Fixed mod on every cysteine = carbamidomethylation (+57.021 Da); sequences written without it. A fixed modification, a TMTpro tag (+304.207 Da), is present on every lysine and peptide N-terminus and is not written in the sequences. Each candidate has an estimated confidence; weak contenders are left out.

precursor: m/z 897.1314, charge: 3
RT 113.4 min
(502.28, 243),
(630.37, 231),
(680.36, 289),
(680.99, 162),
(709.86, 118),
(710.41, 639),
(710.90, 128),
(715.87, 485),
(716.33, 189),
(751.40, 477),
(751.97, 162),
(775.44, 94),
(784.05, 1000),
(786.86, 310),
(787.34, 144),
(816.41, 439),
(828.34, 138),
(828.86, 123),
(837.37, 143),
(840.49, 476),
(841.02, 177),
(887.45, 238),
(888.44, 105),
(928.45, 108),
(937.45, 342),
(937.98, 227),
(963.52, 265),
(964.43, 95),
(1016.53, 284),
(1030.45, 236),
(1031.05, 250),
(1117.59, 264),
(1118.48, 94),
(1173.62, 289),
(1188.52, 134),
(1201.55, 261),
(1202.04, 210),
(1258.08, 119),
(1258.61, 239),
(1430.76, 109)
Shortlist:
1. VDDLDTPIWAAATEAWQDVIR | low
2. VDDLDTPIWAAATEAWQDVLR | low
Measured neutral mass: 2688.372 Da
Matched peaks, taking the likeliest candidate: [(715.87, "b10++"), (751.40, "b11++"), (816.41, "y6+"), (937.45, "b15++"), (786.86, "b12++"), (1173.62, "b8+"), (1016.53, "y8+"), (963.52, "b6+"), (1117.59, "y9+"), (1201.55, "b19++"), (502.28, "y4+"), (1258.61, "b20++"), (887.45, "y7+"), (1030.45, "b16++"), (630.37, "y5+"), (837.37, "b13++"), (1188.52, "y10+"), (1430.76, "b10+"), (928.45, "b15-H2O++"), (888.44, "y7+ 13C"), (964.43, "b6+ 13C"), (1118.48, "y9+ 13C")]

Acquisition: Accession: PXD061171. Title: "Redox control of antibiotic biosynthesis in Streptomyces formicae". Sample source (organism): Streptomyces formicae. Sample conditions: material: whole-cell biomass; medium: SFM agar; time: 5 days growth. Proteolytic enzyme: trypsin. Instrument used: Orbitrap Eclipse. Fragmentation used: CID. Fragment tolerance: 0.5 m/z.